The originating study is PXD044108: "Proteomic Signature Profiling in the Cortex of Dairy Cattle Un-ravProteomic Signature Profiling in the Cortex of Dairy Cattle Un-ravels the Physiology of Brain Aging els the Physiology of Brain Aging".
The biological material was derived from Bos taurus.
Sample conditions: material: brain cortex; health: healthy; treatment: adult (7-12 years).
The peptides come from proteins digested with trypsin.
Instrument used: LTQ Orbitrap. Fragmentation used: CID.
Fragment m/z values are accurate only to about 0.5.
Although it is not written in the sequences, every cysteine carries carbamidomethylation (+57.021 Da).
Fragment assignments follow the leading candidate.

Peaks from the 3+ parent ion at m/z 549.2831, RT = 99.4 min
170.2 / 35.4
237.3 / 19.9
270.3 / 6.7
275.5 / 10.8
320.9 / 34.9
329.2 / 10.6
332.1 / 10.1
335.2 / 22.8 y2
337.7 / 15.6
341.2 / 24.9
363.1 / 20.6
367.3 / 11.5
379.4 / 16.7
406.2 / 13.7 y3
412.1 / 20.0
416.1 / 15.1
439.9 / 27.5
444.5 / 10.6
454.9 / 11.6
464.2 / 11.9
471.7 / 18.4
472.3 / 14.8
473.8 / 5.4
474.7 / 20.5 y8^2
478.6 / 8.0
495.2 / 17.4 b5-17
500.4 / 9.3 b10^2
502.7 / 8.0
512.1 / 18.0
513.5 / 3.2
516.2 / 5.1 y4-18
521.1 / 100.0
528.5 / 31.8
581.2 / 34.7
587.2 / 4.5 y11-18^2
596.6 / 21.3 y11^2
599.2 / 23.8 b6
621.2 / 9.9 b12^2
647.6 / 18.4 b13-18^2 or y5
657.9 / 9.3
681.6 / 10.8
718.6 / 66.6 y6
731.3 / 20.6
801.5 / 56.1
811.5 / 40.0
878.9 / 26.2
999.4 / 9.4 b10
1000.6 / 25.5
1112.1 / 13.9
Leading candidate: VNQIGSVTEAIQACR (prob. 99%)
Chemical formula: C67H116N22O24S
Calculated mass: 1644.8254 Da
Mass error: +1.3 ppm
Explained intensity: 24%
Bond coverage: 7 of 14
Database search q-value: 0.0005
Protein's organism: Bos taurus
Precursor neutral mass: 1644.827 Da
Order not fixed by the main ion series: V1-I4, G5-S6, T8-E9, I11-Q12, C14-R15